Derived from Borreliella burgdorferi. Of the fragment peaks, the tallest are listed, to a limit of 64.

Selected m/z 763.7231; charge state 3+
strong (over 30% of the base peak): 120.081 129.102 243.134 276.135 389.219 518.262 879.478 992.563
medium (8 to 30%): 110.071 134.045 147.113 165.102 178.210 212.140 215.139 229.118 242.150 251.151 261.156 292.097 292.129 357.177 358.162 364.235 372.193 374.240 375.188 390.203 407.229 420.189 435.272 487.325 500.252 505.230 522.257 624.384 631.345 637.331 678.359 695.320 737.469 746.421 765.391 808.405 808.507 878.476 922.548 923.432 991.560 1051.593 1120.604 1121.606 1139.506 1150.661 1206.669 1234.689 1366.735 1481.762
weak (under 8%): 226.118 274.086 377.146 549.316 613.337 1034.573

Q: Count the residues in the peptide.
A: Its length is 20 residues.

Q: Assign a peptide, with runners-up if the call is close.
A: M[Oxidation]KSGFQIDSEVENALHLINK
ID confidence: 99%
Not ruled out: none in contention

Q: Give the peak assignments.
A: 110.071 -> Imm-H; 120.081 -> Imm-F; 129.102 -> y1-H2O+; 147.113 -> y1+; 212.140 -> b2-CH4SO+; 261.156 -> y2+; 276.135 -> b2+; 292.129 -> int SGF; 357.177 -> int QID; 358.162 -> int EVE; 364.235 -> int LHL; 374.240 -> y3+; 389.219 -> int FQI; 420.189 -> b4+; 435.272 -> int ALHL; 487.325 -> y4+; 624.384 -> y5+; 631.345 -> y11-H2O++; 695.320 -> b6+; 737.469 -> y6+; 808.405 -> b7+; 808.507 -> y7+; 922.548 -> y8+; 923.432 -> b8+; 1034.573 -> y9-NH3+; 1051.593 -> y9+; 1139.506 -> b10+; 1150.661 -> y10+; 1366.735 -> y12+; 1481.762 -> y13+

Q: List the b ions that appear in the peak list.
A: b2, b4, b6, b7, b8 and b10.

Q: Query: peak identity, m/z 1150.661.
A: It is y10+ at m/z 1150.661: the last 10 residues (VENALHLINK), charge 1+.

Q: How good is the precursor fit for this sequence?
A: Calculation gives m/z 763.7230, hence an error of +0.2 ppm.